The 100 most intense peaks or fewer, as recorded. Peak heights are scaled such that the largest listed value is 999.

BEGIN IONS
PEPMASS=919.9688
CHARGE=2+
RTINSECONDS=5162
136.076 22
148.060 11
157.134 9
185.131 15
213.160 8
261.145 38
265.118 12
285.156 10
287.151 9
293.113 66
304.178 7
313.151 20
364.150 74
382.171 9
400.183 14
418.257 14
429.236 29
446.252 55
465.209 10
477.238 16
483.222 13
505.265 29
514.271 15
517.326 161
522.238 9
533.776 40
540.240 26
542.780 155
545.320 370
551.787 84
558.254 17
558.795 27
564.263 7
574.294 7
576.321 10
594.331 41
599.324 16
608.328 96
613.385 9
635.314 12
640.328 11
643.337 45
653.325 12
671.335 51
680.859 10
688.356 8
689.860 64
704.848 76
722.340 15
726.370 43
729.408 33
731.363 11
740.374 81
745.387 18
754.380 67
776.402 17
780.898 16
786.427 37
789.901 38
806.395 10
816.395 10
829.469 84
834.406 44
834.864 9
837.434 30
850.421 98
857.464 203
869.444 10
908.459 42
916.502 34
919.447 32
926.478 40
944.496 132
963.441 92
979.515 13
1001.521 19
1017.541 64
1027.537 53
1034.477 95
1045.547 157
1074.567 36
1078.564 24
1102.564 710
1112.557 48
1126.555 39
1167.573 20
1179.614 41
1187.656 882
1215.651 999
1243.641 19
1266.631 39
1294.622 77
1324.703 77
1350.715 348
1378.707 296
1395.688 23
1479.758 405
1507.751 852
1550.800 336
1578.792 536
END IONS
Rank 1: FRAAVPSGASTGIYEALE
Chance of being right: 99%
Modifications: none
Formula: C82H127N21O27
Monoisotopic mass: 1837.9210 Da
Matched intensity: 83%
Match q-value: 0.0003
Fragment ions: imm. Y (136.076), y1 (148.060), y2 (261.145), int YE-CO (265.118), b2-NH3 (287.151), int YE (293.113), b2 (304.178), int PSGA (313.151), int YEA (364.150), int PSGAS (400.183), a4 (418.257), b9++ (429.236), b4 (446.252), int IYEA (477.238), b11-H2O++ (514.271), a5 (517.326), b12-H2O++ (542.780), b5 (545.320), b12++ (551.787), b13-H2O++ (599.324), b13++ (608.328), b14-H2O++ (680.859), b14++ (689.860), b7 (729.408), b15++ (754.380), b16-H2O++ (780.898), b8 (786.427), b16++ (789.901), a9 (829.469), b17-H2O++ (837.434), b9 (857.464), a10 (916.502), b10-H2O (926.478), b10 (944.496), b11-H2O (1027.537), b11 (1045.547), a12 (1074.567), b12 (1102.564), a13 (1187.656), b13 (1215.651), y13 (1294.622), a14 (1350.715), b14 (1378.707), a15 (1479.758), b15 (1507.751), a16 (1550.800), b16 (1578.792)

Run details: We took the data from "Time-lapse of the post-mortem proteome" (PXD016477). Organism: Mus musculus. Sample conditions: strain: CBB6F1; material: mandible (dentary); genotype: wild type; treatment: post-mortem at 21 °C; time: 24 h post-mortem. Proteolytic enzyme: trypsin. The instrument used was Q Exactive.